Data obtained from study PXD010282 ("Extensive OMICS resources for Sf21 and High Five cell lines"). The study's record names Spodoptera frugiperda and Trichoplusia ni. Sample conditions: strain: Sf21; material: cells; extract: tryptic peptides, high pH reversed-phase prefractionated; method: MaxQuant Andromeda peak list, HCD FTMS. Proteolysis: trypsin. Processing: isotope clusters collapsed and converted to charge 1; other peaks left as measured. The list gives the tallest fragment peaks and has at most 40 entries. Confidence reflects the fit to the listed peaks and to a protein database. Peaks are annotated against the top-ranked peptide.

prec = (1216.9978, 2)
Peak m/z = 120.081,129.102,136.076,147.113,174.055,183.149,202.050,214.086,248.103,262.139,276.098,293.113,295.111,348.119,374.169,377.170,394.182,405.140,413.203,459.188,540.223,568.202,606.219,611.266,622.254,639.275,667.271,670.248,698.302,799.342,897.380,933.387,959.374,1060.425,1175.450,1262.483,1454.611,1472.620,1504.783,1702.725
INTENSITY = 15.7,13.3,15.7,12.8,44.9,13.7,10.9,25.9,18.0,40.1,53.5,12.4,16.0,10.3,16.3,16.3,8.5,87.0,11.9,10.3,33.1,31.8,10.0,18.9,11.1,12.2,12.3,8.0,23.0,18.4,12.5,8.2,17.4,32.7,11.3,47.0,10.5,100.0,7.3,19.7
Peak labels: 147.11 is y1, 262.14 is y2, 377.17 is y3, 540.22 is y4, 611.27 is y5, 698.30 is y6, 799.34 is y7, 959.37 is y8, 1060.43 is y9, 1175.45 is y10, 1262.48 is y11, 1472.62 is y13, 276.10 is b2, 405.14 is b3, 568.20 is b4, 667.27 is b5, 129.10 is y1-H2O, 1454.61 is y13-H2O, 1702.73 is y15-CH4SO, 897.38 is b7-CH4SO, 248.10 is a2, 639.28 is a5, 293.11 is internal EY, 295.11 is internal FM(+15.99), 348.12 is internal W(+31.99)E, 394.18 is internal VFM(+15.99), 413.20 is internal PISD, 120.08 is imm(F), 136.08 is imm(Y)
Best match: GW(+31.99)EYVFM(+15.99)PISDTC(+57.02)TSAYDDK
Match confidence: probable, 90%
Also possible: none in contention
Elemental formula: C106H149N23O39S2
Error: -0.6 ppm
Explained intensity: 81%
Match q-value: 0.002
Stretches of unproven order: G1-W2, F6-M7, P8-I9